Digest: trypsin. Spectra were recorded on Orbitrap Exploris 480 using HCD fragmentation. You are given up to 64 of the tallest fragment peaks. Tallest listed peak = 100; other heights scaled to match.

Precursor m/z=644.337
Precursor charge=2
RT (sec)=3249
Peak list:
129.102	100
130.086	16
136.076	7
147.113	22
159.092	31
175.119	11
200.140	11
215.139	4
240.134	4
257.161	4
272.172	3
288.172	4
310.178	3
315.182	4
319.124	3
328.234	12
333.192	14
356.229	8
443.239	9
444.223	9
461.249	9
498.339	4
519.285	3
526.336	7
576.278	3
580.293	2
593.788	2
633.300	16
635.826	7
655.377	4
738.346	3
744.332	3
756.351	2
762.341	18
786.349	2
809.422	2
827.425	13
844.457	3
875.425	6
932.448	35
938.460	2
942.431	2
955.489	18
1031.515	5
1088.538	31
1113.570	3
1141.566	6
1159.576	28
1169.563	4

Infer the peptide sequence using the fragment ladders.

With m/z 644.337 and charge 2+, the precursor has a neutral mass of 1286.659 Da.

Starting from water plus a proton (19.018), the y series reads from the C-terminus:
y1 147.113: +128.095 = K
y2 333.192: +186.079 = W
y3 461.249: +128.057 = Q
y4 576.278: +115.029 = D
y5 633.300: +57.022 = G
y6 762.341: +129.041 = E
y7 875.425: +113.084 = L/I
y8 932.448: +57.023 = G
y9 1031.515: +99.067 = V
y10 1088.538: +57.023 = G
y11 1159.576: +71.038 = A
Subtracting the last y ion from MH+: 128.09 = K

We read the b series from the N-terminus, starting from a proton (1.007):
b2 200.140: +199.133 = a gap consistent with A + K
b3 257.161: +57.021 = G
b4 356.229: +99.068 = V
b6 526.336: +170.107 = a gap consistent with A + V, or G + L/I
b7 655.377: +129.041 = E
b9 827.425: +172.048 = a gap consistent with D + G
b10 955.489: +128.064 = Q
b11 1141.566: +186.077 = W
Spacing between the final b ion and MH+ minus water: 128.09 = K

Peptide match KAGVGIEGDQWK; calc. mass 1286.662 Da. The ladders do not distinguish L from I.

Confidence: 99%
Interpreted peaks: 129.102 y1-H2O, 130.086 y1-NH3, 147.113 y1, 159.092 immonium W, 200.140 b2, 240.134 b3-NH3, 257.161 b3, 315.182 y2-H2O, 328.234 a4, 333.192 y2, 356.229 b4, 443.239 y3-H2O, 444.223 y3-NH3, 461.249 y3, 498.339 a6, 526.336 b6, 576.278 y4, 580.293 y11(2+), 633.300 y5, 635.826 parent-NH3(2+), 655.377 b7, 744.332 y6-H2O, 762.341 y6, 809.422 b9-H2O, 827.425 b9, 875.425 y7, 932.448 y8, 938.460 b10-NH3, 955.489 b10, 1031.515 y9, 1088.538 y10, 1113.570 a11, 1141.566 b11, 1159.576 y11